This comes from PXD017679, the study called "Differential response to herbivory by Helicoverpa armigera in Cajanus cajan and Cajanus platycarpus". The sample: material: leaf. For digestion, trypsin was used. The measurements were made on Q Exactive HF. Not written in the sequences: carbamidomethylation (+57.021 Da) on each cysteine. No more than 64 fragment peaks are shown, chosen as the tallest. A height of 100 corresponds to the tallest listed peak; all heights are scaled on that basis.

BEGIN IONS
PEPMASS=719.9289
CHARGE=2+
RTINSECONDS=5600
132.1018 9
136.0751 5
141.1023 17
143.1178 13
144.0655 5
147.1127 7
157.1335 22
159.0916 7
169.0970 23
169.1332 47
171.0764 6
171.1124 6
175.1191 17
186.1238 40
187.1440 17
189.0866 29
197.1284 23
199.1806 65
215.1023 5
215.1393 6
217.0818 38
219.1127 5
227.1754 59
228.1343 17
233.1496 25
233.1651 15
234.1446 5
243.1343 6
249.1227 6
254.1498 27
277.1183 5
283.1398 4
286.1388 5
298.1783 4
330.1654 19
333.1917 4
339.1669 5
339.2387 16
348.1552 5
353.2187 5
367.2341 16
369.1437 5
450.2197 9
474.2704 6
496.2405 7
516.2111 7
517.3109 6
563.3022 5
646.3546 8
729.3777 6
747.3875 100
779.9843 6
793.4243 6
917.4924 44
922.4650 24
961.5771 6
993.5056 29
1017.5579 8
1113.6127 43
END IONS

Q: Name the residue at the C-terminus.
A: Lysine [K].

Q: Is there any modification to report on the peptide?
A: No modifications to list.

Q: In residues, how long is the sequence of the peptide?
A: 14 residues in total.

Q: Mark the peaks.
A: 147.1127 [y1] | 234.1446 [y2] | 450.2197 [y4] | 563.3022 [y5] | 747.3875 [y7] | 917.4924 [y9] | 1113.6127 [y11] | 227.1754 [b2] | 729.3777 [y7-H2O] | 199.1806 [a2] | 254.1498 [PVG internal] | 298.1783 [LPS internal] | 330.1654 [LSE internal] | 353.2187 [VPVG internal] | 367.2341 [PVGL internal]

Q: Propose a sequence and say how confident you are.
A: LIVPVGLPSLSESK
Estimated probability: 99%

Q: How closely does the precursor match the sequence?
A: Error in ppm: -0.7 (calculated m/z 719.9294).